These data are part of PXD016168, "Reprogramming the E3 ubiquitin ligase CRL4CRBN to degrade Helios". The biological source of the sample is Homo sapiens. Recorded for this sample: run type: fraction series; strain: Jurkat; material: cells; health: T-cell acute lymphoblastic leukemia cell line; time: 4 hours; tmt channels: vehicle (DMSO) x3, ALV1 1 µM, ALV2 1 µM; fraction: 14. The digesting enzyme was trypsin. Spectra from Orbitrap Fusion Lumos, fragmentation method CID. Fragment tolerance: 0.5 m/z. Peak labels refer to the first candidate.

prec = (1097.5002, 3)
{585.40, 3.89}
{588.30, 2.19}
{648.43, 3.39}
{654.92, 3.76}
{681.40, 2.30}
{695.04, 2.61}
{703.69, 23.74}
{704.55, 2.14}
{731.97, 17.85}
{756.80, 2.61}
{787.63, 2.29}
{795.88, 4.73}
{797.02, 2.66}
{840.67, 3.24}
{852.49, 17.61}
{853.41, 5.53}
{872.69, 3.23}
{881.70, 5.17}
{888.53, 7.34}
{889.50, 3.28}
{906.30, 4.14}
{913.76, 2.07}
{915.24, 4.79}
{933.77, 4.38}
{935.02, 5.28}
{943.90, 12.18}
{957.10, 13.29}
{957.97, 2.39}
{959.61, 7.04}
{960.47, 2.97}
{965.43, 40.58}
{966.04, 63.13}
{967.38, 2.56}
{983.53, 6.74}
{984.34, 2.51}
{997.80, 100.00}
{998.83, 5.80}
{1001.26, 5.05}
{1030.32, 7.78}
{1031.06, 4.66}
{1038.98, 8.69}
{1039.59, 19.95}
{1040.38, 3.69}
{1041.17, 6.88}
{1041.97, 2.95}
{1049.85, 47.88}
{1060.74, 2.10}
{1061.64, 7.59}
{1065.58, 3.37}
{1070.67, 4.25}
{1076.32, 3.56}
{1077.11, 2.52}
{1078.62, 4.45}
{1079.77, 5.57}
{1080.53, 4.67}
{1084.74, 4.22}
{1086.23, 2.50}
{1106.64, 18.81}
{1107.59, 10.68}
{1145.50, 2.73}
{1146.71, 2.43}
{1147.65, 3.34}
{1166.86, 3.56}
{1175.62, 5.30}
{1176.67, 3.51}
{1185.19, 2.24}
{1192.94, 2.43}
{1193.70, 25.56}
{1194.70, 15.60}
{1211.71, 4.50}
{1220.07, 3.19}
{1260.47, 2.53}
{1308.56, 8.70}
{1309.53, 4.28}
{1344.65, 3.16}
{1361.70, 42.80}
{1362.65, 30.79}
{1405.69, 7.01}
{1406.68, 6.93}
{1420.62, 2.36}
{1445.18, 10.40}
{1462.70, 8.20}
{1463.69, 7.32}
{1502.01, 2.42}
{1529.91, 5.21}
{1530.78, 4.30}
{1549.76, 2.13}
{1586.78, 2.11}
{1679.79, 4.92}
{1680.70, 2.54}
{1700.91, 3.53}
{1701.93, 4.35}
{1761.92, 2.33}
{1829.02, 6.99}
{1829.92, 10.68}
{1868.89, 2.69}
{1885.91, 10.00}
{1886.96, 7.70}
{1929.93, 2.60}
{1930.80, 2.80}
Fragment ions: 648.43 -> y5, 852.49 -> y7, 983.53 -> y8, 1308.56 -> y11, 1405.69 -> y12, 703.69 -> y12++, 1462.70 -> y13, 731.97 -> y13++, 1761.92 -> y16, 1929.93 -> y18, 1049.85 -> y20++, 585.40 -> b4, 888.53 -> b7, 959.61 -> b8, 1106.64 -> b9, 1193.70 -> b10, 1361.70 -> b12, 1529.91 -> b14, 1586.78 -> b15, 1700.91 -> b16, 1829.02 -> b17, 1885.91 -> b18, 943.90 -> b18++, 1175.62 -> b10-H2O, 965.43 -> y18++ or y8-H2O, 853.41 -> y7 isotope, 889.50 -> b7 isotope, 960.47 -> b8 isotope, 984.34 -> y8 isotope, 1107.59 -> b9 isotope, 1194.70 -> b10 isotope, 1309.53 -> y11 isotope, 1362.65 -> b12 isotope, 1406.68 -> y12 isotope, 1463.69 -> y13 isotope, 1530.78 -> b14 isotope, 1701.93 -> b16 isotope, 1886.96 -> b18 isotope, 1930.80 -> y18 isotope
Leading candidate: (tmt)-GAINMGDAFSPAPAGNQGPPPMMGM(ox)NMNNR
Estimated confidence: leaning, 75%
Not ruled out: (tmt)-GAINMGDAFSPAPAGNQGPPPMMGMNM(ox)NNR (doubtful, 20%)
Protein: Paraspeckle component 1 (PSPC1, Q8WXF1); Species: Homo sapiens